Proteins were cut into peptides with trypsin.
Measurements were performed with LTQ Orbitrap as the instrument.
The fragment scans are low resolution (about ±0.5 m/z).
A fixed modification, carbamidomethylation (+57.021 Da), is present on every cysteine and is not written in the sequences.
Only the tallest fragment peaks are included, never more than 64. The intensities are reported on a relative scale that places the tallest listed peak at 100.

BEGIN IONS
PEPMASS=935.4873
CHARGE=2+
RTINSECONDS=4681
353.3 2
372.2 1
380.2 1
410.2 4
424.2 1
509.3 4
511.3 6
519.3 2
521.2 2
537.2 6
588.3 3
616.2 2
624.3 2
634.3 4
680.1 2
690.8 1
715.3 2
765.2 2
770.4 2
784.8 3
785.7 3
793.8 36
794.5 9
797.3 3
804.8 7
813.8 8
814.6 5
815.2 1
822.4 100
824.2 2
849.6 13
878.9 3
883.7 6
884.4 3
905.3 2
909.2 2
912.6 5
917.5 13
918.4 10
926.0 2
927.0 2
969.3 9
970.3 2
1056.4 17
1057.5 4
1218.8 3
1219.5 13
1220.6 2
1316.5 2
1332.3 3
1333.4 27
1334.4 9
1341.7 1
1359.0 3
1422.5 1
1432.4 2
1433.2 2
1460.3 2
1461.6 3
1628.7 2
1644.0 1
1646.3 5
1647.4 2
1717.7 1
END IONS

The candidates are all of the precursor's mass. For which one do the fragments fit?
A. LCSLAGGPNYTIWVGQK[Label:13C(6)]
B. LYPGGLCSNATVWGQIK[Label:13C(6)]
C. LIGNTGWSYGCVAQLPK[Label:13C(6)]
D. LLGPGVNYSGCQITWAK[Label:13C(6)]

D, that is, LLGPGVNYSGCQITWAK[Label:13C(6)]. How many b and y ions match? 3 for A, 4 for B, 6 for C and 18 for D.

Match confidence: confident
Peak identities: [(511.3, "y4"), (624.3, "y5"), (912.6, "y7"), (969.3, "y8"), (1056.4, "y9"), (1219.5, "y10"), (1333.4, "y11"), (793.8, "y14^2"), (822.4, "y15^2"), (878.9, "y16^2"), (537.2, "b6"), (784.8, "y14-H2O^2"), (634.3, "b7-NH3"), (797.3, "b8-NH3"), (884.4, "b9-NH3"), (509.3, "a6"), (813.8, "y15-H2O^2 or y15-NH3^2"), (970.3, "y8 iso1"), (1057.5, "y9 iso1"), (1220.6, "y10 iso1"), (1334.4, "y11 iso1")]